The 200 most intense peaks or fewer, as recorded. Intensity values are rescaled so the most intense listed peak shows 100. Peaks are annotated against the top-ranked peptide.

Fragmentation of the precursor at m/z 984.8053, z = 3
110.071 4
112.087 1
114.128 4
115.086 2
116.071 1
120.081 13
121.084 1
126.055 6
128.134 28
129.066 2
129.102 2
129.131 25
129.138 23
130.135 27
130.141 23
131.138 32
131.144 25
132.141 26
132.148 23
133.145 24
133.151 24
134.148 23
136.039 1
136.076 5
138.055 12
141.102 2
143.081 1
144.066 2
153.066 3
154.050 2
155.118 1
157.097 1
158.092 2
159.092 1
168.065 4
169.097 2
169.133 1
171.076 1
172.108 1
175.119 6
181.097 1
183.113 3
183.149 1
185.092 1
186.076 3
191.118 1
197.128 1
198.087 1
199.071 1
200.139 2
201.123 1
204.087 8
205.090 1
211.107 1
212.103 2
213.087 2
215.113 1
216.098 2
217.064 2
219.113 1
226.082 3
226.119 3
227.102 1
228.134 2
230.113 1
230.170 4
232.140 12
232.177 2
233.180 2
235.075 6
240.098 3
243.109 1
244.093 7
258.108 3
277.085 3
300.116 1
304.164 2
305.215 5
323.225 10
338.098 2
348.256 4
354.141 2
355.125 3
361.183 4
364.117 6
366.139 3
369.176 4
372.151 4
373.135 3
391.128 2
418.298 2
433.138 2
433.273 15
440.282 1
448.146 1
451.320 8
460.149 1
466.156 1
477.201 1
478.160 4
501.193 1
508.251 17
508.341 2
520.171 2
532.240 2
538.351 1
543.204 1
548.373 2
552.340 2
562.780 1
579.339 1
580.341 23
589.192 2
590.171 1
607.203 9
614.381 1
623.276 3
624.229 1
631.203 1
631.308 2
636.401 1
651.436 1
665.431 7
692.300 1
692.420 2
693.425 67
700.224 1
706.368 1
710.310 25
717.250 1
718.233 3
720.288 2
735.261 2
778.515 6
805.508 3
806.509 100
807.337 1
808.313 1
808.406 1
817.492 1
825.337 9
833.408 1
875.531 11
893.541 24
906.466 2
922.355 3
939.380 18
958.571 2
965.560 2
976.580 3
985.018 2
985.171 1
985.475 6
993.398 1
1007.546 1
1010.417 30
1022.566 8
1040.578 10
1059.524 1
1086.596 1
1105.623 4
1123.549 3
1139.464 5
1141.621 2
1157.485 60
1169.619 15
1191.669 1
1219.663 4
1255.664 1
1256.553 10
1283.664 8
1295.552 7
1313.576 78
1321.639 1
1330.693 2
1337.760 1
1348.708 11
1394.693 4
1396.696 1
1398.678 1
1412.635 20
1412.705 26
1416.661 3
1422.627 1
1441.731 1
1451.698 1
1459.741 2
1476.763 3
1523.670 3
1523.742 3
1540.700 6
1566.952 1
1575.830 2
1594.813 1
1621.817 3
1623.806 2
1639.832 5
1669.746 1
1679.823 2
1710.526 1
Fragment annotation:
806.509  b4
1313.576  y12
693.425  b3
1157.485  y10
131.138  tag reporter
1010.417  y9
128.134  tag reporter
130.135  tag reporter
132.141  tag reporter
1412.705  b9
710.310  y6
129.131  tag reporter
131.144  tag reporter
133.145  tag reporter
133.151  tag reporter
893.541  b5
129.138  tag reporter
132.148  tag reporter
134.148  tag reporter
130.141  tag reporter
580.341  b2
1412.635  y13
939.380  y8
508.251  y4
1169.619  b7
433.273  b1
120.081  imm(F)
232.140  y2
875.531  b5-H2O
1348.708  b9-CH4SO
1040.578  b6
1256.553  y11
825.337  y7
1283.664  b8
1022.566  b6-H2O
665.431  a3
244.093  internal EN
778.515  a4
175.119  y1
235.075  internal SM(ox)
364.117  internal SM(ox)E
1540.700  y14
1639.832  b11
305.215  intact tag
1105.623  b7-CH4SO
1394.693  b9-H2O
1219.663  b8-CH4SO
372.151  internal NEQ
478.160  internal SM(ox)EN
361.183  y3
355.125  internal ENE-H2O
226.082  internal EN-H2O
623.276  y5
1523.670  y14-NH3
922.355  y8-NH3
373.135  internal ENE
1523.742  b10-NH3
976.580  b6-CH4SO
240.098  internal EQ-H2O
1476.763  b10-CH4SO
258.108  internal EQ
183.113  internal IS-H2O
1621.817  b11-H2O
277.085  internal M(ox)E
354.141  internal NEQ-H2O
228.134  internal QV
1679.823  b12-NH3
200.139  internal QV-CO
216.098  internal EN-CO
1575.830  b11-CH4SO
217.064  internal SM(ox)-H2O
129.102  internal VG-CO
1141.621  a7
391.128  internal M(ox)EN
520.171  internal M(ox)ENE
158.092  y1-NH3
304.164  internal GVF
501.193  internal ENEQ
219.113  internal FA
191.118  internal FA-CO
1669.746  y15
157.097  internal VG
1255.664  a8
215.113  y2-NH3
993.398  y9-NH3
692.300  y6-H2O
477.201  internal ISM(ox)E
121.084  imm(F) 13C
808.313  y7-NH3
201.123  internal IS
112.087  imm(R-NH3)
181.097  y3++
230.113  internal EQ-CO
Peptide matches:
* (tmtpro)-QFLISM(ox)ENEQVGVFANDSDFEGR: 99%
PTMs: a TMTpro tag on the N-terminus and oxidation on M6
Matched intensity: 82%
Backbone bonds with an ion: 22 of 22
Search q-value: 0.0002
Protein match: A-kinase anchor protein 5 (Akap5, P24587)
Protein positions: 648-670
Organism: Rattus norvegicus
Neutral mass: 2951.394 Da

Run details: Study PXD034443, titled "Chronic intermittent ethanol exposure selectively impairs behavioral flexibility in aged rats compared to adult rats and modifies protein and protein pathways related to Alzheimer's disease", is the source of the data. The biological source of the sample is Rattus norvegicus. Recorded for this sample: material: hippocampus; time: aged (70 weeks old at start); tmt mix: ethanol gavage and water gavage rats; fraction: 20. Cleaved with trypsin. Acquisition was done on Q Exactive HF.